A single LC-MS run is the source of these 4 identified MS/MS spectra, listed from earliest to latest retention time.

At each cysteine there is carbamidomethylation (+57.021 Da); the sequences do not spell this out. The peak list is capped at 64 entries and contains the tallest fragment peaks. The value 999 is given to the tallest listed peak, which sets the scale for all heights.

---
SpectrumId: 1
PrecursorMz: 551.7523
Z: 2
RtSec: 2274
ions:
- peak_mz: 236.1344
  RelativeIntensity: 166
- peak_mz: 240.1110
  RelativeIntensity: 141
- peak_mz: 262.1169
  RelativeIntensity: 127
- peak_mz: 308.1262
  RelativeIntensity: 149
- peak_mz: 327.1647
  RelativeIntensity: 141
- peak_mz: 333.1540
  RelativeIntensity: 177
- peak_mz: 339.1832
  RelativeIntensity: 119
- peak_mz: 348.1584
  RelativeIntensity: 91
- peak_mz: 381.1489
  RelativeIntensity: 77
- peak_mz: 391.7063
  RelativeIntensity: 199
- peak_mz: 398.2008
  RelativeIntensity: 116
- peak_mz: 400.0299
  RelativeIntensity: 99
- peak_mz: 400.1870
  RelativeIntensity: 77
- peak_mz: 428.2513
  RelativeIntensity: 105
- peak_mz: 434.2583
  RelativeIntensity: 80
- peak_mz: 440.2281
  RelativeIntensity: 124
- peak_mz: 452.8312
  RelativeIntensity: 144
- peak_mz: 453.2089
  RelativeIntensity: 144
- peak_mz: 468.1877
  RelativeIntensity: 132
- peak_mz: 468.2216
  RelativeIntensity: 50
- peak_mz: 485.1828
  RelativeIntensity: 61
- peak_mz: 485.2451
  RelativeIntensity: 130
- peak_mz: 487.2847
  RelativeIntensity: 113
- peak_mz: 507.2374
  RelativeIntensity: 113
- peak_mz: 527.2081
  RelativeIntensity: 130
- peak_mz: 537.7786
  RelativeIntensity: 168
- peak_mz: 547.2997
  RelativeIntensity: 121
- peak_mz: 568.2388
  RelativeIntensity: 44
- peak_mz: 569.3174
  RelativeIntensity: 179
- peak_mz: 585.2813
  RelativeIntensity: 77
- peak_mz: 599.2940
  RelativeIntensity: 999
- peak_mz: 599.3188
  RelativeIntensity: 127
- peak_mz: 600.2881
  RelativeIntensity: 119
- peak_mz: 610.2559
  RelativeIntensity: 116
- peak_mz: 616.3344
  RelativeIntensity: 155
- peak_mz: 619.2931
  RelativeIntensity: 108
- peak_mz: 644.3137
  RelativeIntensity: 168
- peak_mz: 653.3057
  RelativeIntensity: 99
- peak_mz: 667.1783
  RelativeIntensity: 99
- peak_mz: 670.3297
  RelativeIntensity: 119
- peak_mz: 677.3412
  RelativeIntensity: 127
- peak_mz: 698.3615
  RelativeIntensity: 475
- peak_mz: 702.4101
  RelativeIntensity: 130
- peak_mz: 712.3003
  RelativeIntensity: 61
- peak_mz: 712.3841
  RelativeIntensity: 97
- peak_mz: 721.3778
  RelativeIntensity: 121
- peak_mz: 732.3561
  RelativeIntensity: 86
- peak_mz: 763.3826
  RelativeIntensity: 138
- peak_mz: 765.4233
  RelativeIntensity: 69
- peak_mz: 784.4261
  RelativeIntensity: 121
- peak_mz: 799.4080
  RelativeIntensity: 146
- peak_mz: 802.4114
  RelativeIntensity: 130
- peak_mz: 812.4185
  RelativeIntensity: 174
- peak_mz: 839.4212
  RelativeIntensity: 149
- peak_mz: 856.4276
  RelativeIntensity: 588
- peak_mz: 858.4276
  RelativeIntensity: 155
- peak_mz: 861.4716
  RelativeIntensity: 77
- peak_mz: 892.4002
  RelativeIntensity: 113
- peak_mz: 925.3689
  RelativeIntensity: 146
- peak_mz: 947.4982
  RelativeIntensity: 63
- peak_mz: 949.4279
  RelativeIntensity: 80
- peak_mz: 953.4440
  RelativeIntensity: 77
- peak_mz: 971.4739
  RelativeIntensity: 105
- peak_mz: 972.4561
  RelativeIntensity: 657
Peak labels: 485.2451 is y3+ +FYR, 599.2940 is y4+ +N, 698.3615 is y5+ +V, 799.4080 is y6+ +T, 856.4276 is y7+ +G, 468.2216 is y3-NH3+, 953.4440 is y8-H2O+
Best match: MDGTVNFYR
ID confidence: 99%
Also possible: -
Mods: none | Chemical formula: C48H71N13O15S | Monoisotopic mass: 1101.4913 Da

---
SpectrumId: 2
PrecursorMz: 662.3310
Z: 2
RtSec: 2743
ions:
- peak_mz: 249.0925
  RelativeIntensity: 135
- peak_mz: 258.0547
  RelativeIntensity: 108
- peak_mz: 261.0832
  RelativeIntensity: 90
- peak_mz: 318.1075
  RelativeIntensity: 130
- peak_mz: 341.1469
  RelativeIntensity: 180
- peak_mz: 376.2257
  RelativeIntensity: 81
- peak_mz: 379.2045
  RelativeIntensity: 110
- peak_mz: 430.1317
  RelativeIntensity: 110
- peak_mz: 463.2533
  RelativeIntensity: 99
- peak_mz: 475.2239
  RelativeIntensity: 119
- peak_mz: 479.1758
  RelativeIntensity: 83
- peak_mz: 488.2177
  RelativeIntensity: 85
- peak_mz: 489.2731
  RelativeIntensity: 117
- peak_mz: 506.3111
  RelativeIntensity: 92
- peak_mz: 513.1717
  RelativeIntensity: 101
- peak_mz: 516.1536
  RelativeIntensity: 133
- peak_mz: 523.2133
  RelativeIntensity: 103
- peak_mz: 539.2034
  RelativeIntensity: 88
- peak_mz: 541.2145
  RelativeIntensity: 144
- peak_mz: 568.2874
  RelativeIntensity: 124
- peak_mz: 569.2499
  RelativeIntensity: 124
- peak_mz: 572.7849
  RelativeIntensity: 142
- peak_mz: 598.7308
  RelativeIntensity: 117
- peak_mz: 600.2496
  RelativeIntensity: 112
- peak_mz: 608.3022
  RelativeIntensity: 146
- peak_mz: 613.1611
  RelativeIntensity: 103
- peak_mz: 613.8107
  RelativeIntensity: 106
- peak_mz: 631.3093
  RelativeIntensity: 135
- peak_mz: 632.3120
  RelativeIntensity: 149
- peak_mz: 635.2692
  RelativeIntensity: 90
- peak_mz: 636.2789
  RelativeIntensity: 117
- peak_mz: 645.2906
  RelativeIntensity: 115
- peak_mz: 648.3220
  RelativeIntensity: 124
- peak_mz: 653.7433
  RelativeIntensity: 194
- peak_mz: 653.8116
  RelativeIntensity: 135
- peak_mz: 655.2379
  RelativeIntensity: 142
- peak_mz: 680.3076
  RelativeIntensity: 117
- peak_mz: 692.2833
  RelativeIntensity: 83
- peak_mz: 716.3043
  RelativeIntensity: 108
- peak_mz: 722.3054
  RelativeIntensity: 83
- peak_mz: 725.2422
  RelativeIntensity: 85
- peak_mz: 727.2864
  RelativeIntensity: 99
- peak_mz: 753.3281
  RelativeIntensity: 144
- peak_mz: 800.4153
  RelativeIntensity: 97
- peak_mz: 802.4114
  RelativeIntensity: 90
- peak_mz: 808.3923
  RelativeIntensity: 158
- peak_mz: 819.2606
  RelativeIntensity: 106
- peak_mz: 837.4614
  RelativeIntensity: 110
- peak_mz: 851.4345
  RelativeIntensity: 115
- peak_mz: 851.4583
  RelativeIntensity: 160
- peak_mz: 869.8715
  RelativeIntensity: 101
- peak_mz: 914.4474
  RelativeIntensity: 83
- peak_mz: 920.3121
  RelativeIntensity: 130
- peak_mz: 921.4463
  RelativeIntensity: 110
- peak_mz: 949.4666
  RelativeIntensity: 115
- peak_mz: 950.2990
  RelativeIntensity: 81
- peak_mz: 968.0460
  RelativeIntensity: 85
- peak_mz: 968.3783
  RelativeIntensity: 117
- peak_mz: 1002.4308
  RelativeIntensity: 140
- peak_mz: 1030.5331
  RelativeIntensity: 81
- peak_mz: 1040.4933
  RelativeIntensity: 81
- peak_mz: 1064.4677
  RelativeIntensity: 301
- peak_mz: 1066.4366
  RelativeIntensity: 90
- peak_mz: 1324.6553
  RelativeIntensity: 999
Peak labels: 489.2731 is y4+, 488.2177 is b4+, 635.2692 is b5+ +F, 722.3054 is b6+ +S, 475.2239 is b8++ +IN, 1064.4677 is b9+ +D, 653.8116 is precursor-NH3++
Best match: RDTDFSINDLK
ID confidence: 90%
Also possible: -
Mods: none | Chemical formula: C56H90N16O21 | Monoisotopic mass: 1322.6466 Da

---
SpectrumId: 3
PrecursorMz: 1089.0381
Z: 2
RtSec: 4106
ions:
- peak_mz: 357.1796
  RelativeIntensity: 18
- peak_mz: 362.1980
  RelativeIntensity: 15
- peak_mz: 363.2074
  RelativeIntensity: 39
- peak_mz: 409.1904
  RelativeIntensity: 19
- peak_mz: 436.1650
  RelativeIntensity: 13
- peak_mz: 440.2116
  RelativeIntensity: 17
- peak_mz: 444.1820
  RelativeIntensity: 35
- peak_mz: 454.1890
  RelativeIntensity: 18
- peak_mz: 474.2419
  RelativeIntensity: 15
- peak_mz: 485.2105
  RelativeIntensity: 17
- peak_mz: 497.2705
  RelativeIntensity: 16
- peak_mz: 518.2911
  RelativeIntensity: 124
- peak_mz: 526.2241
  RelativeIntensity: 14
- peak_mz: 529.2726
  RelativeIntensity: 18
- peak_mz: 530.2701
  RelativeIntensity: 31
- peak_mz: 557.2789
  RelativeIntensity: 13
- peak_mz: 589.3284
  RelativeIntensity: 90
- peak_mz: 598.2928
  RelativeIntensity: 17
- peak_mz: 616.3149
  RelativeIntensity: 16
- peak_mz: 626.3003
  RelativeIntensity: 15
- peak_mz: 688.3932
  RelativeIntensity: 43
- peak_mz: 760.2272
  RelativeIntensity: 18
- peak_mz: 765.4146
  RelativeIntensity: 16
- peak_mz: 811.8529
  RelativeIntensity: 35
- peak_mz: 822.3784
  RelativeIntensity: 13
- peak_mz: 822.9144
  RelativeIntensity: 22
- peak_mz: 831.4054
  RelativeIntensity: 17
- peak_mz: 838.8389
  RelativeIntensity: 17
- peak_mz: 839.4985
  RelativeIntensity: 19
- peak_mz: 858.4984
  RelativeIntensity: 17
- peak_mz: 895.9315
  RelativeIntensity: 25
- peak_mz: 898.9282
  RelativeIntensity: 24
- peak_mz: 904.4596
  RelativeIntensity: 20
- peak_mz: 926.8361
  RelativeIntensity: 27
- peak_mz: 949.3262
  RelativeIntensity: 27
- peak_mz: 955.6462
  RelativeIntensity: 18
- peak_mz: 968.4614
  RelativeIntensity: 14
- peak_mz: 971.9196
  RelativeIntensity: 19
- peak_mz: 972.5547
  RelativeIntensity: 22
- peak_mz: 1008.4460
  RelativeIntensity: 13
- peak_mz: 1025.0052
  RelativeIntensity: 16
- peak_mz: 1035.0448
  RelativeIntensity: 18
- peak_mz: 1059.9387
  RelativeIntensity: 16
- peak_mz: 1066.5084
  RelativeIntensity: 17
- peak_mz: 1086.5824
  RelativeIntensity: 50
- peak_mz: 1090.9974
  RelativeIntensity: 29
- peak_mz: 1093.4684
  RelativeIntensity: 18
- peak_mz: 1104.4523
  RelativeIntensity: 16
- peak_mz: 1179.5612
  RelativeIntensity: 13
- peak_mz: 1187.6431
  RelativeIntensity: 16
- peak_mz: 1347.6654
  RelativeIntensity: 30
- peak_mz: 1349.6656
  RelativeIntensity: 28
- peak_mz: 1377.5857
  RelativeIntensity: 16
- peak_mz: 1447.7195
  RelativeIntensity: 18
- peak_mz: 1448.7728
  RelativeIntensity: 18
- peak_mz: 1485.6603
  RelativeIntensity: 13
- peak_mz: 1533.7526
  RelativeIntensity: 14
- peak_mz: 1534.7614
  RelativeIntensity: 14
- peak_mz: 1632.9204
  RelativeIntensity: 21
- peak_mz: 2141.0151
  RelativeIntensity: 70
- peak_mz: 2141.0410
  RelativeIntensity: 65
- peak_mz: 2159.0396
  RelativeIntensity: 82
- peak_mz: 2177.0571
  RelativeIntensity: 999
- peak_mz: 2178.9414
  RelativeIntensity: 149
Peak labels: 362.1980 is y3+ +QSK, 518.2911 is y5+ +GV, 589.3284 is y6+ +A, 688.3932 is y7+ +V, 858.4984 is y9+ +GL, 972.5547 is y10+ +N, 1086.5824 is y11+ +N, 1187.6431 is y12+ +T, 1347.6654 is y13+ +C, 1533.7526 is y15+ +SV, 968.4614 is y18++ +EWS, 1025.0052 is y19++ +L, 557.2789 is b5+, 626.3003 is b6-H2O+, 529.2726 is a5+, 2177.0571 is precursor+, 1534.7614 is y15+ isotope
Best match: AGLEWSSVCTNNGLVAGVQSK
ID confidence: 99%
Also possible: -
Mods: only the fixed ones | Chemical formula: C92H149N27O32S | Monoisotopic mass: 2176.0583 Da

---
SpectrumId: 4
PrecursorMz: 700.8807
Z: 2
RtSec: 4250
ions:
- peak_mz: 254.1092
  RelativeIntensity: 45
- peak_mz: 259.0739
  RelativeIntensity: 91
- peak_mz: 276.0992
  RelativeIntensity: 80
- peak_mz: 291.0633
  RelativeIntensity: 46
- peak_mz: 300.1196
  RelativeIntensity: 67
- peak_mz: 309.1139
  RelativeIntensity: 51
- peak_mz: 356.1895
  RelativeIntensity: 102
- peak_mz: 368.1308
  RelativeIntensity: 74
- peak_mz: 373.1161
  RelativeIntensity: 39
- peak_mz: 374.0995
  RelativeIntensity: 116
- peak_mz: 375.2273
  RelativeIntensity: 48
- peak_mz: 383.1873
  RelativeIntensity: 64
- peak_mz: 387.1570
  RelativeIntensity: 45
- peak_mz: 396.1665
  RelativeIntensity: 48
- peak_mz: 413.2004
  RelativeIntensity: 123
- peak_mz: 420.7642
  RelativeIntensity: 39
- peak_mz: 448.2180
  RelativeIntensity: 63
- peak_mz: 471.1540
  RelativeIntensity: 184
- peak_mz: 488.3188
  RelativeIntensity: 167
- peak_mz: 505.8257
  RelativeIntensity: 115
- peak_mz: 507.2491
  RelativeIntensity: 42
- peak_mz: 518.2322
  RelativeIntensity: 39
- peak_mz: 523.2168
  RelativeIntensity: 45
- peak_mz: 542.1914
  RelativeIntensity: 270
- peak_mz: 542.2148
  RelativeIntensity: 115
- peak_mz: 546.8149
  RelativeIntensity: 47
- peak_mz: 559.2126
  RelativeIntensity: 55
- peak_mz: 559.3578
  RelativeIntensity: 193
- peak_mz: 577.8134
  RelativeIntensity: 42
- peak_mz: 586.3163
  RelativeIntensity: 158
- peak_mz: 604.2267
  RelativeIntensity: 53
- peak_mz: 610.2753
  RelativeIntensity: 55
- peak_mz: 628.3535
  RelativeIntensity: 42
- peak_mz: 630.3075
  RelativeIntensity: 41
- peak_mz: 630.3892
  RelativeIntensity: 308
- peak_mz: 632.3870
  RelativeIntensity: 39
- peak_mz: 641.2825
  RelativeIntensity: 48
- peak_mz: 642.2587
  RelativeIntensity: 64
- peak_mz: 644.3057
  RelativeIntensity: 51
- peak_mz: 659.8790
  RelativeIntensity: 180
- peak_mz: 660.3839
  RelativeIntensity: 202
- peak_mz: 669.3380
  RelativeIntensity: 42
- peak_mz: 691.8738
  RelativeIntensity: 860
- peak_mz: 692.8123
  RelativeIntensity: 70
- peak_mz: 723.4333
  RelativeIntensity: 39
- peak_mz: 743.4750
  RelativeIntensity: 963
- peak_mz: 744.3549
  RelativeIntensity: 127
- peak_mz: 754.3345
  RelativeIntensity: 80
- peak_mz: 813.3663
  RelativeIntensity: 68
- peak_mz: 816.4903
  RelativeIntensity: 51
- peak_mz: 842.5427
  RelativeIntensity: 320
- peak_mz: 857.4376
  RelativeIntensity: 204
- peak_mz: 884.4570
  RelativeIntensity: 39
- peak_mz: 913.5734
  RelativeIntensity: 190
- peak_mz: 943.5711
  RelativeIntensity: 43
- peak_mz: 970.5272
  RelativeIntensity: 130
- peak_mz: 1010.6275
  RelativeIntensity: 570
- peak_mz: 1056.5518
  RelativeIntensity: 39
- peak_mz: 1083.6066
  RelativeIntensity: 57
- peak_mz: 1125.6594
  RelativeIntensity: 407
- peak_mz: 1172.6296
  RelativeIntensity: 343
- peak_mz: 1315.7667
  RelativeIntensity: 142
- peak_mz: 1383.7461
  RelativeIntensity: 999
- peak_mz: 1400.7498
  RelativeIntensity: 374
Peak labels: 488.3188 is y4+, 559.3578 is y5+ +A, 630.3892 is y6+ +A, 743.4750 is y7+ +I, 842.5427 is y8+ +V, 913.5734 is y9+ +A, 1010.6275 is y10+ +P, 505.8257 is y10++, 1125.6594 is y11+ +D, 276.0992 is b2+ +QM(+15.99), 559.2126 is b5+ +DPA, 259.0739 is b2-NH3+, 373.1161 is b3-H2O+, 374.0995 is b3-NH3+, 471.1540 is b4-NH3+, 542.1914 is b5-NH3+, 754.3345 is b7-NH3+, 691.8738 is precursor-H2O++, 1400.7498 is precursor+
Best match: QM(+15.99)DPAVIAAIISR
ID confidence: 99%
Also possible: -
Mods: oxidation on M2 | Chemical formula: C60H105N17O19S | Monoisotopic mass: 1399.7493 Da
Further peaks fit a co-eluting peptide: SETIILTYEFGK, 2+, precursor 700.87. Ions: 744.3549 is y6+, 857.4376 is y7+, 970.5272 is y8+, 1083.6066 is y9+

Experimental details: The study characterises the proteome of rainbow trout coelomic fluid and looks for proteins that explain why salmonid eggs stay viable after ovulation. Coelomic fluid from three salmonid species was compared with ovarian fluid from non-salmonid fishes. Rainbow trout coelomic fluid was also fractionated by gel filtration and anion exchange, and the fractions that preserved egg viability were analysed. The sample was digested using trypsin. Spectrometer: timsTOF Pro.